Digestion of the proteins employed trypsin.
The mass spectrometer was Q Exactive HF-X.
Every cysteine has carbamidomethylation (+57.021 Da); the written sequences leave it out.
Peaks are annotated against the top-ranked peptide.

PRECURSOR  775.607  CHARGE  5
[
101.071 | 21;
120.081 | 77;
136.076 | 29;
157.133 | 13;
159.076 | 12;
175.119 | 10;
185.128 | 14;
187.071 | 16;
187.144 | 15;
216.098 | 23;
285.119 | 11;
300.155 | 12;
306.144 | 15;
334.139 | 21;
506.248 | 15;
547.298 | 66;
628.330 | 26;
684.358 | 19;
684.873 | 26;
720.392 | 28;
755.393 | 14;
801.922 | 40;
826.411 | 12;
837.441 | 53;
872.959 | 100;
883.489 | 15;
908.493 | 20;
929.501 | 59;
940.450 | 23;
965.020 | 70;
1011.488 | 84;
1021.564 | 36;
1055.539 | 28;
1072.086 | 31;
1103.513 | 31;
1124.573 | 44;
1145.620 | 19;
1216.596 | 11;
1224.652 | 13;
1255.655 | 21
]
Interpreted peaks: imm Q 101.071; imm F 120.081; imm Y 136.076; int(AL-CO) 157.133; a2 159.076; y1 175.119; int(AL) 185.128; b2 187.071; int(SQ) 216.098; b3 300.155; int(SAF) 306.144; b9++ 506.248; y4 547.298; y11++ 628.330; y5 684.358; y12++ 684.873; y13++ 720.392; y6 755.393; y14++ 801.922; b7 826.411; y15++ 837.441; y16++ 872.959; y7 883.489; y17++ 929.501; b8 940.450; y18++ 965.020; b9 1011.488; y19++ 1021.564; y9 1055.539; y20++ 1072.086; b10 1124.573; y21++ 1145.620; y23++ 1224.652; y11 1255.655
Candidates:
#1 ADIFLHENALSSQSAFTLAIAAYALSLGDKAHPQFR 99%
Modified residues: none
Elemental formula: C176H269N47O52
Share of listed intensity explained: 91%
Bonds covered: 24 of 35
Measured neutral mass: 3872.999 Da